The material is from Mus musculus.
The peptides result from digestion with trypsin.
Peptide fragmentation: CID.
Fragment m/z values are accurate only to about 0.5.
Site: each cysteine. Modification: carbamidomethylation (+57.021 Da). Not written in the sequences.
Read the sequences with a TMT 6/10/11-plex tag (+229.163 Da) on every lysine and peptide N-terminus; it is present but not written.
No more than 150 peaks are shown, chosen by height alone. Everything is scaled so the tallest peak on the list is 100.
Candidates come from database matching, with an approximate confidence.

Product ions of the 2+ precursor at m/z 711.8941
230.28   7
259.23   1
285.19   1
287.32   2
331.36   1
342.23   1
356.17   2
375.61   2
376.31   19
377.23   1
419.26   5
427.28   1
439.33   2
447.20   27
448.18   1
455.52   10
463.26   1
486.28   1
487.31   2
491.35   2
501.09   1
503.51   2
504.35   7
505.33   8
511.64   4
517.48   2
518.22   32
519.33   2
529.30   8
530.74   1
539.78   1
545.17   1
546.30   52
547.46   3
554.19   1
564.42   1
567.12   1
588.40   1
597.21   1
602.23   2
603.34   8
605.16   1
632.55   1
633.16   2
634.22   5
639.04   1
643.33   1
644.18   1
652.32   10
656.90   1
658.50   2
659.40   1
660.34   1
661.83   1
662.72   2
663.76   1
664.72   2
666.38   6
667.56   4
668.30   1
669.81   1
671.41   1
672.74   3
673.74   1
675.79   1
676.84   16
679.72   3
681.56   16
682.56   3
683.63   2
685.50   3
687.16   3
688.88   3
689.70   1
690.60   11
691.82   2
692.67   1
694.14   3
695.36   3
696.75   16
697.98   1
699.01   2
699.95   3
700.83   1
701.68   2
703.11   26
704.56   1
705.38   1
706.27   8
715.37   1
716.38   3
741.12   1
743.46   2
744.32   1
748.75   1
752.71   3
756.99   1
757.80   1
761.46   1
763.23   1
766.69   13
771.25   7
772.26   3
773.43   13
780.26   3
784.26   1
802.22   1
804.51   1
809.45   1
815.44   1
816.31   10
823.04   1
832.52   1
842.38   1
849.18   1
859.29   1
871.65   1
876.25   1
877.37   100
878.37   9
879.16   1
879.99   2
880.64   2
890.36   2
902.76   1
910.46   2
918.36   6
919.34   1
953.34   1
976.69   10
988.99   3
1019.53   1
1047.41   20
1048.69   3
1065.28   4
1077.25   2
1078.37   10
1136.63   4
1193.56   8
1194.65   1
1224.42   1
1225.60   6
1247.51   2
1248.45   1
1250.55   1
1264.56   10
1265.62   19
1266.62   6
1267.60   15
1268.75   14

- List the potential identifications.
  GCVPQFEK [99%]

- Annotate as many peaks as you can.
  287.32,b1
376.31,y1
377.23,y1 M+1
419.26,a2
447.20,b2
448.18,b2 M+1
487.31,y2-H2O
505.33,y2
518.22,a3
546.30,b3
547.46,b3 M+1
652.32,y3
703.11,precursor-H2O^2+
771.25,b5
772.26,b5 M+1
877.37,y5
878.37,y5 M+1
918.36,b6
919.34,b6 M+1
976.69,y6
1047.41,b7
1136.63,y7

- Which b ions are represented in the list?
  b1, b2, b3, b5, b6 and b7.

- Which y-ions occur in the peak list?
  y1, y2, y3, y5, y6 and y7.

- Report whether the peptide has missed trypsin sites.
  No.